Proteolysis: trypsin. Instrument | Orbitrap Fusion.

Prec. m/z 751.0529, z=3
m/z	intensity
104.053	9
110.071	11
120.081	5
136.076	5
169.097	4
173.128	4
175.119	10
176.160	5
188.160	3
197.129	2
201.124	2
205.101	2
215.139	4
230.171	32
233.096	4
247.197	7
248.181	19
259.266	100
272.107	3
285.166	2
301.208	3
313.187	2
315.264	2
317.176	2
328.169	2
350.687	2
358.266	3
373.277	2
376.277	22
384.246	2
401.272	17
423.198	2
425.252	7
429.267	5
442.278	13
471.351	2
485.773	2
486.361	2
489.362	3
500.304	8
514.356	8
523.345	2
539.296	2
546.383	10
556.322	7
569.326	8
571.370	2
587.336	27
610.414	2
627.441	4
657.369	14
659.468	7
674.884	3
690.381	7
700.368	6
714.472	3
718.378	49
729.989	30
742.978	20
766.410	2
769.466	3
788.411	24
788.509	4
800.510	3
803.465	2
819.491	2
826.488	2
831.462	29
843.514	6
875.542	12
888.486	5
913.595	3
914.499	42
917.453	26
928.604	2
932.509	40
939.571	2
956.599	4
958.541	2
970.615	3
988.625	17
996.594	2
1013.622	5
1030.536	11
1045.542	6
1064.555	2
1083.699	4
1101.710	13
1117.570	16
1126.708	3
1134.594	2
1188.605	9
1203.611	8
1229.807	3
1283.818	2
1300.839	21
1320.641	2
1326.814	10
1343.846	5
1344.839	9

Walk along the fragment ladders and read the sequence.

The precursor at m/z 751.0529 with charge 3+ has a neutral mass of 2250.137 Da.

y ions in order from the C-terminus, measured from water plus a proton (19.018):
y1 175.119: +156.101 = R
y? 442.278: +267.159 = unidentified residues
y? 556.322: +114.044 = N
y? 657.369: +101.047 = T
y? 788.411: +131.042 = M
y? 917.453: +129.042 = E
y? 1030.536: +113.083 = L/I
y? 1117.570: +87.034 = S
y? 1188.605: +71.035 = A
Whole peptide (MH+) minus the last y ion: 1062.54 = unidentified residues

With a proton (1.007) as the starting point, the b ladder from the N-terminus reads:
b1 301.208: +300.201 = A with the terminal +229.16
b2 429.267: +128.059 = Q
b3 500.304: +71.037 = A
b4 587.336: +87.032 = S
b5 718.378: +131.042 = M
b6 831.462: +113.084 = L/I
b7 932.509: +101.047 = T
b9 1134.594: +202.085 = possibly A + M, or T + T (order not shown)

Joining the ladders at b 932.509 and y 1188.605: 131.04 = M

Partial sequence: (tmt)-AQASMLTMASLEMTN[267.159]R. Read L as L or I.

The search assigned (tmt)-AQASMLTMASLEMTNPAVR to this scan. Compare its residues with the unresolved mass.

Gap 267.159 -> PAV (267.158)
The peptide's calculated mass is 2250.137 Da.

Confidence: 0.99
Ions assigned:
104.053: immonium M
169.097: internal PA
173.128: internal SL-CO
175.119: y1
197.129: internal LT-H2O
201.124: internal SL
205.101: internal TM-CO
215.139: internal LT
230.171: tag ion
233.096: internal TM
301.208: b1
401.272: a2
425.252: y4-NH3
429.267: b2
442.278: y4
500.304: b3
539.296: y5-NH3
556.322: y5
569.326: b4-H2O
587.336: b4
657.369: y6
690.381: a5
700.368: b5-H2O
718.378: b5
788.411: y7
803.465: a6
831.462: b6
914.499: b7-H2O
917.453: y8
932.509: b7
1030.536: y9
1045.542: b8-H2O
1117.570: y10
1134.594: b9
1188.605: y11
1203.611: b10-H2O